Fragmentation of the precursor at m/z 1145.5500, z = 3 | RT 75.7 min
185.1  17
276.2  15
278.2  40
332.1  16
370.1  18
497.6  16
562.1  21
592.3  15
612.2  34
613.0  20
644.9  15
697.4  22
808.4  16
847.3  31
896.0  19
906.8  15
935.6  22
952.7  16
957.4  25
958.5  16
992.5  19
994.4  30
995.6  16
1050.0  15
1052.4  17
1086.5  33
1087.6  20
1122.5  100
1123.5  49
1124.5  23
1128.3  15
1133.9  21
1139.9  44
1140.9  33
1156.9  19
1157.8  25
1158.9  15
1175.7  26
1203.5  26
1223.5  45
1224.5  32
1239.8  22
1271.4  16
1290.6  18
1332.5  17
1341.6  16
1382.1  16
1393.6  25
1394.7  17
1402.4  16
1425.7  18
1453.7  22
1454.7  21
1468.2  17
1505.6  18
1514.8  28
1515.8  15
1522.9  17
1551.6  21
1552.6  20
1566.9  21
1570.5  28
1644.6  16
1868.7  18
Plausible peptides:
#1 FRCPETLFQPSFIGMESAGIHETTYNSIMK (prob. 0.99)
Elemental formula: C153H232N38O46S3
Bond coverage: 17 of 29
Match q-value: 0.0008
Residues whose order the peaks leave open: F1-C3, P4-L7, P10-F12, M15-E16, S17-A18, T24-Y25, N26-S27, M29-K30
Peak labels: {"y_2": 278.2, "y_5": 592.3, "y_8": 957.4, "y_9": 1086.5, "y_10": 1223.5, "y_10^2": 612.2, "y_12": 1393.6, "y_12^2": 697.4, "y_14": 1551.6, "y_16^2": 906.8, "y_17": 1868.7, "y_21^2": 1156.9, "y_27^2": 1514.8, "b_7": 847.3, "b_8": 994.4, "b_9": 1122.5, "b_12": 1453.7, "b_19^2": 1050.0, "b_22^2": 1239.8, "b_23^2": 1290.6, "b_27^2": 1522.9, "a_2": 276.2, "a_12": 1425.7, "b_29^2 or y_29^2": 1644.6, "y_8 isotope": 958.5, "b_8 isotope": 995.6, "y_9 isotope": 1087.6, "b_9 isotope": 1123.5, "y_10 isotope": 1224.5, "y_12 isotope": 1394.7, "b_12 isotope": 1454.7, "y_14 isotope": 1552.6}

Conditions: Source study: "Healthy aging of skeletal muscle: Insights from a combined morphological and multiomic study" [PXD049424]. The sample was prepared from Homo sapiens. Sample conditions: material: skeletal muscle biopsy; clinical group: healthy (no neuromuscular disorder); extract: whole tissue protein lysate, tryptic digest. The protein sample was treated with trypsin for digestion. Instrument and fragmentation method: Orbitrap Fusion Lumos, HCD. Expect fragment mass errors of up to 0.5 m/z.